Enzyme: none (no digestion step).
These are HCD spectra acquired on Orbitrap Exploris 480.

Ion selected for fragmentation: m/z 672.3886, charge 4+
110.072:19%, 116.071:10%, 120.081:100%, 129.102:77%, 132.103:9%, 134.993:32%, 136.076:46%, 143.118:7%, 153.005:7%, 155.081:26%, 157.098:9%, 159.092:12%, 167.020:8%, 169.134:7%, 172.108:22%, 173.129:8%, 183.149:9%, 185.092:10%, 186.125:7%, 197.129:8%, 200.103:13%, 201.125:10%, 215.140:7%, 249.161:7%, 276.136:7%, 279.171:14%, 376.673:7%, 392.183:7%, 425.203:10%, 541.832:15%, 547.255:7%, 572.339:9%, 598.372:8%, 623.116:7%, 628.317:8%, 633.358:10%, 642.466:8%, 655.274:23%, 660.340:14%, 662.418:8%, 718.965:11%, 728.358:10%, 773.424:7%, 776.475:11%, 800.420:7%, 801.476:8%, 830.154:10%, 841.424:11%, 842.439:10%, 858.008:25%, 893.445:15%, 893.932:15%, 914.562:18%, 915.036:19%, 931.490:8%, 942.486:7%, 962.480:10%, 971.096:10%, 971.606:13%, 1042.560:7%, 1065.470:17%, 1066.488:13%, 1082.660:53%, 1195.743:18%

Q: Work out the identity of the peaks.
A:
120.08	F immonium
1082.66	y9
136.08	Y immonium
858.01	y14++
172.11	a2
1195.74	y10
914.56	y15++
541.83	y9++
660.34	int. PSSFQL
971.61	y16++ 13C
200.10	b2
841.42	b8-H2O
718.97	y12++
776.48	y13++
185.09	int. PS
971.10	y16++
132.10	y1
572.34	y14+++
157.10	int. PS-CO
662.42	y11++
197.13	int. PV
642.47	y5
598.37	y10++
276.14	int. FQ
392.18	int. LYD
547.26	int. PSSFQ
169.13	int. PV-CO

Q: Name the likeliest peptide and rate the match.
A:
  QAPSSFQLLYDLKLPVEDKIRII, probable

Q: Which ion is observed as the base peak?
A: The annotation at m/z 120.081 is F immonium, which stands for the immonium ion of phenylalanine.